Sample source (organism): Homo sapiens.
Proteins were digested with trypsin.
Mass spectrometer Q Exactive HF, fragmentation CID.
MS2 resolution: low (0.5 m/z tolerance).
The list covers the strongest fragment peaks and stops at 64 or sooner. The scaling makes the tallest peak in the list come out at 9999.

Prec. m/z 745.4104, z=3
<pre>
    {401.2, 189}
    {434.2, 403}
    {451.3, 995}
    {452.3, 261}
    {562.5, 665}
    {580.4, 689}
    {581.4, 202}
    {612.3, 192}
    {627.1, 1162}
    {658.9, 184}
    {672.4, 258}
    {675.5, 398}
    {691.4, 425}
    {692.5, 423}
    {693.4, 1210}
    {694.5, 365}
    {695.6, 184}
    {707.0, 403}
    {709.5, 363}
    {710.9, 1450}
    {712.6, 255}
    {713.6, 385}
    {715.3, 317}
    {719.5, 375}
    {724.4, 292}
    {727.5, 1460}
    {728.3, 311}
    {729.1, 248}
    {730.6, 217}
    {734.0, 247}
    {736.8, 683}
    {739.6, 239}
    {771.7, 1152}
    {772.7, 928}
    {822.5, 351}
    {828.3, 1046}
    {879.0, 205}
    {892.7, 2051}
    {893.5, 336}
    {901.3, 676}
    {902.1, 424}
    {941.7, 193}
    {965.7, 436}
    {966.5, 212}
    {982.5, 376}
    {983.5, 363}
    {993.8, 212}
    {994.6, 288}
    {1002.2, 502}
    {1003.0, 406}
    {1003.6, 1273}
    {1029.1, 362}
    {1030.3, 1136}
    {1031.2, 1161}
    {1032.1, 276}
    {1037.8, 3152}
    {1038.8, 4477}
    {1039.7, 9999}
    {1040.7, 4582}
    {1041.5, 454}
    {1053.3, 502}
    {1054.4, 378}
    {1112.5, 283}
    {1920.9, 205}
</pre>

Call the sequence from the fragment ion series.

From precursor m/z 745.4104 and charge 3+, the neutral mass comes to 2233.209 Da.

y ladder from the C-terminus, baseline water + proton = 19.018:
y1 451.3: +432.3 = K(+304.21)
y2 580.4: +129.1 = E
y3 693.4: +113.0 = L/I
y4 822.5: +129.1 = E
y5 982.5: +160.0 = C(+57.02)
From the end of the y ladder to the whole peptide (MH+): 1251.7 = a gap (residues unknown)

The b series is read from the N-terminus and starts from a proton (1.007):
b1 434.2: +433.2 = E with the terminal +304.21
b3 691.4: +257.2 = a gap (could be A + W, or C(+57.02) + P, or E + Q, or R + T, in either order)

From b 691.4, y 982.5 and the neutral mass: 561.3 = a gap (could be E + K(+304.21), in either order)

Result: (+304.21)-E[gap 257.2][gap 561.3]C(+57.02)ELEK(+304.21), incomplete where a mass is shown. Read L as L or I.

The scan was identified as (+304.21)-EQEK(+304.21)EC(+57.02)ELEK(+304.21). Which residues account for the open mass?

- QE: calculated 257.101, observed 257.2
- K(+304.21)E: calculated 561.345, observed 561.3
Whole peptide: calculated 2233.208 Da, measured 2233.209.

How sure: confident, 99%
Peaks accounted for: 892.7 = b9^2 | 693.4 = y3 | 627.1 = b5^2 | 771.7 = b7^2 | 828.3 = b8^2 or y8-H2O^2 | 451.3 = y1 | 580.4 = y2 | 691.4 = b3 | 707.0 = b6^2 | 434.2 = b1 | 675.5 = y3-H2O | 982.5 = y5 | 694.5 = y3 13C | 822.5 = y4 | 452.3 = y1 13C | 581.4 = y2 13C